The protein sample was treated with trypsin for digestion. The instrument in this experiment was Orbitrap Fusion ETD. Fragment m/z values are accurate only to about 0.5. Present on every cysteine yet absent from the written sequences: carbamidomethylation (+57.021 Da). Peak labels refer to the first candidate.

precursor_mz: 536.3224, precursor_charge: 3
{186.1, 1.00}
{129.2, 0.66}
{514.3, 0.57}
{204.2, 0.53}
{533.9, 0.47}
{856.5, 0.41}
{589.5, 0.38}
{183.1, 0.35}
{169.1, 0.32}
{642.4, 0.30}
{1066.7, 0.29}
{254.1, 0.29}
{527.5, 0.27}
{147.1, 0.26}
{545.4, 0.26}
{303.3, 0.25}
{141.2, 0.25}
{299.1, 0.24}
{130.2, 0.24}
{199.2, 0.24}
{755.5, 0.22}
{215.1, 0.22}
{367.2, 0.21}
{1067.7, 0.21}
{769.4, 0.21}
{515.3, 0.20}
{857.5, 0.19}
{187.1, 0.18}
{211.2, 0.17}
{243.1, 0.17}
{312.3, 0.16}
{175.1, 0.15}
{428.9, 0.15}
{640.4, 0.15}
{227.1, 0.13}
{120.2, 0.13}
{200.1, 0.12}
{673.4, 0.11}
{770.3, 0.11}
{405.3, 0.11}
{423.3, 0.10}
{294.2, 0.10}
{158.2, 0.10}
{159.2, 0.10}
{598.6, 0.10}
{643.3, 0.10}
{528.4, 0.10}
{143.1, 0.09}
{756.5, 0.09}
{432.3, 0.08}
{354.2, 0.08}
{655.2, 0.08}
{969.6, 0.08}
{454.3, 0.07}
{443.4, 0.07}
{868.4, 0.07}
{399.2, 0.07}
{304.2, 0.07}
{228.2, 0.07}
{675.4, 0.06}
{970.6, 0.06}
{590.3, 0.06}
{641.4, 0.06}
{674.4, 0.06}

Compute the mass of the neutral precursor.
A neutral mass of 1605.945 Da follows from (m/z − 1.00728) × 3.

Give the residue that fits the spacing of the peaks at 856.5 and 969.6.
Gap: 113.1 | Match: leucine or isoleucine (L/I) | Residue mass: 113.1

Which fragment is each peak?
y1 at 175.1, y4 at 514.3, y5 at 642.4, y6 at 755.5, y7 at 856.5, y7++ at 428.9, y8 at 969.6, y9 at 1066.7, y9++ at 533.9, y10++ at 598.6, y11++ at 655.2, b2 at 186.1, b3 at 299.1, y10-H2O++ at 589.5, b2-NH3 at 169.1, b7-H2O++ at 367.2, a2 or y1-NH3 at 158.2, y4 13C at 515.3, y5 13C at 643.3, y6 13C at 756.5, y7 13C at 857.5, y9 13C at 1067.7

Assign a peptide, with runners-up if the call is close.
ANIIEPITLKPLER
ID confidence: very strong, 99%
Could also be: none

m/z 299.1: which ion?
m/z 299.1: b3, the first 3 residues (ANI), charge 1+.

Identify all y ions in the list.
y1, y4, y5, y6, y7, y8, y9, y10 and y11.

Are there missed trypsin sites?
No site was missed.

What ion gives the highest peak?
m/z 186.1 is due to b2, that is, the first 2 residues (AN), charge 1+.